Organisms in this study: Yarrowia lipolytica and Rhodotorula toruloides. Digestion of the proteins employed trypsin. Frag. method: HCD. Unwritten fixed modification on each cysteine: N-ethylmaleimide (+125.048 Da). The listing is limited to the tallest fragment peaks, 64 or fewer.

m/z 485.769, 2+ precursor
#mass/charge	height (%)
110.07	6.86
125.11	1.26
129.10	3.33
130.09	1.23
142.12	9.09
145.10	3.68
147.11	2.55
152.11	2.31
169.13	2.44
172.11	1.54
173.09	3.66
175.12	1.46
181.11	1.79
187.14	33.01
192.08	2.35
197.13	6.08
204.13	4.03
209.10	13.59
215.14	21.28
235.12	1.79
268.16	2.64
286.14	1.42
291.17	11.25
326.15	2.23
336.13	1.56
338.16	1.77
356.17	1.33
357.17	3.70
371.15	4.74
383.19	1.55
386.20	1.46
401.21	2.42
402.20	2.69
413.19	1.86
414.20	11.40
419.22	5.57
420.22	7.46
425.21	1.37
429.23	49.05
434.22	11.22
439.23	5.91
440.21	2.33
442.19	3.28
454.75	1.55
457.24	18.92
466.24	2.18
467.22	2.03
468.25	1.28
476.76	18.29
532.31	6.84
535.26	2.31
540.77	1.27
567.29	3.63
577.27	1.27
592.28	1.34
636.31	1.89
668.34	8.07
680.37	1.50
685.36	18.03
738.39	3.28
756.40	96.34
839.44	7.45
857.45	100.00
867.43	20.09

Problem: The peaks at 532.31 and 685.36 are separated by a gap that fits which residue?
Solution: Between the peaks lies a gap of 153.05, matching histidine (H) with oxidation, for which the residue mass is 153.05.

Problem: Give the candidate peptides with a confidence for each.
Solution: ITAH(ox)IQSGK, 0.90

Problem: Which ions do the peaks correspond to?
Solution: 110.07 immonium H, 129.10 y1-H2O, 130.09 y1-NH3, 145.10 int(TA-CO), 147.11 y1, 173.09 int(TA), 187.14 a2, 197.13 b2-H2O, 204.13 y2, 215.14 b2, 268.16 b3-H2O, 291.17 y3, 326.15 int(TAH(ox)), 386.20 int(IQSG), 401.21 y4-H2O, 402.20 y4-NH3, 419.22 y4, 420.22 y8-H2O²⁺, 429.23 y8²⁺, 439.23 b4, 466.24 int(AH(ox)IQ), 476.76 precursor-H2O²⁺, 532.31 y5, 668.34 y6-NH3, 680.37 b6, 685.36 y6, 738.39 y7-H2O, 756.40 y7, 839.44 y8-H2O, 857.45 y8

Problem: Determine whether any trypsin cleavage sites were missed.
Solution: There are none.

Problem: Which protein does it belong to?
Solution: Aldehyde dehydrogenase (FGENESH: predicted gene_2.122, A0A0K3C8W2, Rhodotorula toruloides), residues 355 to 363.

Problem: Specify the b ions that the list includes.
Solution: b2, b4 and b6.

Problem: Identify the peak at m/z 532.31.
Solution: Assignment for m/z 532.31: y5, i.e. the last 5 residues (IQSGK), charge 1+.